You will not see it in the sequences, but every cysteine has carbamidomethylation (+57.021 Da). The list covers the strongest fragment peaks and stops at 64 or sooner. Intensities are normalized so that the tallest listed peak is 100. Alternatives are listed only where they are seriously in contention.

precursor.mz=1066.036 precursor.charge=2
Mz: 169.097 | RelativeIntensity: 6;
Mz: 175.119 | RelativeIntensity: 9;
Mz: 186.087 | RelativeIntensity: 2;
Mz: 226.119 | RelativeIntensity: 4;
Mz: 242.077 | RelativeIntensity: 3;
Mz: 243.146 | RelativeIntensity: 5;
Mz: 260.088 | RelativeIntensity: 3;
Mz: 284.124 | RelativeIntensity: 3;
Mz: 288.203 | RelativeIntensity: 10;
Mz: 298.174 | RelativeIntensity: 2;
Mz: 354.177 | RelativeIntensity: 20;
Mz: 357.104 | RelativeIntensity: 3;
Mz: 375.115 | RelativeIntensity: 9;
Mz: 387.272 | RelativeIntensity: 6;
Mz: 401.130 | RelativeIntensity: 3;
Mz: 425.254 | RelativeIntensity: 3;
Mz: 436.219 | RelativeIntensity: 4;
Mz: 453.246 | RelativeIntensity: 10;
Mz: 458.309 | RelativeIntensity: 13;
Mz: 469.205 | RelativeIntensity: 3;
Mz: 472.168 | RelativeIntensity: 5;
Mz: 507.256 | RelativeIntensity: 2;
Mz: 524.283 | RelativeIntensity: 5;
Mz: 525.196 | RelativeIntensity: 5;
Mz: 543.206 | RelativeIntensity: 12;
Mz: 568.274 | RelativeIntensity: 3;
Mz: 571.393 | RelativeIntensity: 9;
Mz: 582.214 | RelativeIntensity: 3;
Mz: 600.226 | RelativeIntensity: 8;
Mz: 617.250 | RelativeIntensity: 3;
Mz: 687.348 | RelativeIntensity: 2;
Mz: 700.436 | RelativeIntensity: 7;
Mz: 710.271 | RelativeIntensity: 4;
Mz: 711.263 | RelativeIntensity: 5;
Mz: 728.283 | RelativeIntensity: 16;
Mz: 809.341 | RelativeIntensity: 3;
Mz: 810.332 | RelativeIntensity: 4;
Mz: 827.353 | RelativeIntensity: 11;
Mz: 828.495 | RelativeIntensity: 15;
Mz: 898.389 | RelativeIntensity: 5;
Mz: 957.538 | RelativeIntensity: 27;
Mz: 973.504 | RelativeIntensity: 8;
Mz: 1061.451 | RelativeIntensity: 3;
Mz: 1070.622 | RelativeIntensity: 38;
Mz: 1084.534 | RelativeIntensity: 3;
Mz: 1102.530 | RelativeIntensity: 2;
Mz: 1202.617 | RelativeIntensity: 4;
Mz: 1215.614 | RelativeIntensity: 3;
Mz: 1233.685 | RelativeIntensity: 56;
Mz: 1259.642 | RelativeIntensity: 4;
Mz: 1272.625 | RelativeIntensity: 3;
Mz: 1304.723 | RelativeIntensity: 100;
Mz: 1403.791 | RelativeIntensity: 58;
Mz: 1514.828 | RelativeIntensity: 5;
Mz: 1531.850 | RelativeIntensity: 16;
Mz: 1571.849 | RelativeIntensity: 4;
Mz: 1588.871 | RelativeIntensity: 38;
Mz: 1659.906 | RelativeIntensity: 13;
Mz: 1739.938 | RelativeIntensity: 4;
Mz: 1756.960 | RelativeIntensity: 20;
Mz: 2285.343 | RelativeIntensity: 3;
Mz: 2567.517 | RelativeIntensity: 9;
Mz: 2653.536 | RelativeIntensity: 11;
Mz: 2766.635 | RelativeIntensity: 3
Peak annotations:
y1+ +R 175.119
y2+ +L 288.203
y3+ +V 387.272
y4+ +A 458.309
y5+ +I 571.393
y6+ +E 700.436
y7+ +Q 828.495
y8+ +E 957.538
y9+ +L 1070.622
y10+ +Y 1233.685
y11+ +A 1304.723
y12+ +V 1403.791
y13+ +Q 1531.850
y14+ +G 1588.871
y15+ +A 1659.906
y16+ +P 1756.960
b3+ +GSD 260.088
b4+ +D 375.115
b5+ +P 472.168
b6+ +A 543.206
b7+ +G 600.226
b8+ +Q 728.283
b9+ +V 827.353
b10+ +A 898.389
b11+ +Y 1061.451
y13-NH3+ 1514.828
y14-NH3+ 1571.849
y16-NH3+ 1739.938
b3-H2O+ 242.077
b4-H2O+ 357.104
b6-H2O+ 525.196
b7-H2O+ 582.214
b8-H2O+ 710.271
b8-NH3+ 711.263
b9-H2O+ 809.341
b9-NH3+ 810.332
int. PA 169.097
int. GQ 186.087
int. PAG 226.119
int. DPA 284.124
int. PAGQ 354.177
int. PAGQV 453.246
int. PAGQVA 524.283
Sequence: GSDDPAGQVAYLEQEIAVLR
ID confidence: 99%
Alternatives: none found
Explained intensity: 88%; Bonds covered: 17 of 19; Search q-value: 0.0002; Species: Streptomyces rimosus

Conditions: Species sampled: Streptomyces rimosus subsp. rimosus. The sample: material: cells. The proteins had been digested by trypsin. The instrument was Q Exactive HF. The peak lists were processed by MaxQuant, which moves fragments of known charge to their 1+ m/z.